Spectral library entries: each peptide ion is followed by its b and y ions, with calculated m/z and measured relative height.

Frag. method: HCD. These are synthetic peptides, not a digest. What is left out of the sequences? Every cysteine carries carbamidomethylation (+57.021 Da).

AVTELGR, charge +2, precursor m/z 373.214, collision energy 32
BEGIN PEAKS
171.113:199 = b2
175.119:104 = y1
232.140:81 = y2
272.160:10 = b3
288.161:9 = y5^2
345.224:354 = y3
401.203:7 = b4
474.267:185 = y4
575.315:1000 = y5
674.383:27 = y6
END PEAKS

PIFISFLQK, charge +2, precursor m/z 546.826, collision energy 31
BEGIN PEAKS
147.113:166 = y1
211.144:622 = b2
268.166:72 = y4^2
275.171:83 = y2
358.213:280 = b3
388.255:59 = y3
498.300:41 = y8^2
535.324:63 = y4
622.356:272 = y5
705.397:61 = b6
735.440:275 = y6
882.508:1000 = y7
995.592:139 = y8
END PEAKS

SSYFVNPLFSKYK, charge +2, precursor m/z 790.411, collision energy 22
BEGIN PEAKS
147.113:69 = y1
310.176:152 = y2
338.135:338 = b3
438.271:49 = y3
485.203:488 = b4
498.779:29 = y8^2
525.303:169 = y4
548.313:61 = y9^2
584.271:319 = b5
621.848:359 = y10^2
672.372:137 = y5
698.314:167 = b6
703.379:673 = y11^2
746.895:78 = y12^2
785.456:39 = y6
882.508:847 = y7
908.451:50 = b8
996.551:1000 = y8
1055.520:68 = b9
1095.620:583 = y9
1142.552:39 = b10
1242.688:302 = y10
1270.647:44 = b11
1405.751:50 = y11
1433.710:81 = b12
END PEAKS

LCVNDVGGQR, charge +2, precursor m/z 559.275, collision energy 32
BEGIN PEAKS
175.119:239 = y1
274.122:544 = b2
360.199:46 = y3
373.183:28 = y7^2
373.190:28 = b3
417.220:395 = y4
502.733:108 = y9^2
516.289:505 = y5
631.316:294 = y6
745.359:750 = y7
844.427:1000 = y8
1004.458:209 = y9
END PEAKS

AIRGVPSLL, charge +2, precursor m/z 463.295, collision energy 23
BEGIN PEAKS
132.102:438 = y1
185.128:3 = b2
245.186:192 = y2
297.690:48 = b6^2
341.206:97 = b7^2
397.748:402 = b8^2
398.251:154 = b4
429.271:291 = y4
497.319:446 = b5
594.372:15 = b6
681.404:857 = b7
741.462:23 = y7
794.488:1000 = b8
END PEAKS

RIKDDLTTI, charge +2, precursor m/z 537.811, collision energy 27
BEGIN PEAKS
132.102:151 = y1
233.150:1000 = y2
270.192:48 = b2
314.674:38 = b5^2
334.197:112 = y3
371.216:85 = b6^2
398.287:50 = b3
421.740:342 = b7^2
447.281:18 = y4
472.264:595 = b8^2
513.314:164 = b4
562.308:11 = y5
628.341:296 = b5
741.425:456 = b6
805.430:9 = y7
842.473:726 = b7
943.521:106 = b8
END PEAKS